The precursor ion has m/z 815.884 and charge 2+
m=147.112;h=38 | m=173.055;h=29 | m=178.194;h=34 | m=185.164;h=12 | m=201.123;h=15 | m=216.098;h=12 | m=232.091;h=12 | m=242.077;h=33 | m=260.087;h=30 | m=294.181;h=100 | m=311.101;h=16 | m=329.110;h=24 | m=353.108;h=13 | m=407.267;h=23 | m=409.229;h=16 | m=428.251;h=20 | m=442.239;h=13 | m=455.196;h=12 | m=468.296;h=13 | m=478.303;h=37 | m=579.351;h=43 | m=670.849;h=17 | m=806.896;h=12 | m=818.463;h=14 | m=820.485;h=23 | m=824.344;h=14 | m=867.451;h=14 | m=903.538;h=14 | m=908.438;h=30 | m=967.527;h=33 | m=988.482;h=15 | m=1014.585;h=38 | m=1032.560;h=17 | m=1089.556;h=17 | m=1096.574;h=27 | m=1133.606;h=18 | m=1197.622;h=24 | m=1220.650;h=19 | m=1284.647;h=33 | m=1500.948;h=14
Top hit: DGSSSTEM(ox)QLTAIFK
ID confidence: 99%
Formula: C68H111N17O27S
Theoretical neutral mass: 1629.7556 Da
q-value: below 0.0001
Source protein: Interphotoreceptor matrix proteoglycan 1 (IMPG1, Q17R60)
Location: 295-309
Precursor neutral mass: 1629.753 Da
Residues whose order the peaks leave open: D1-G2, Q9-L10
Peak identities: 147.112 = y1, 173.055 = b2, 232.091 = a3, 242.077 = b3-H2O, 260.087 = b3, 294.181 = y2, 329.110 = b4-H2O, 407.267 = y3, 478.303 = y4, 579.351 = y5, 820.485 = y7, 967.527 = y8, 1096.574 = y9, 1197.622 = y10, 1220.650 = y11-CH4SO, 1284.647 = y11

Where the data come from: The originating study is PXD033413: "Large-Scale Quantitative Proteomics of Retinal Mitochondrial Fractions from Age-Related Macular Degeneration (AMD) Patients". Derived from Homo sapiens. The sample: material: retinal pigment epithelium, organelle-enriched fraction; clinical group: early AMD (Minnesota Grading System stage 2). The enzyme used for digestion was trypsin. The mass spectrometer used for acquisition was Orbitrap Fusion Lumos.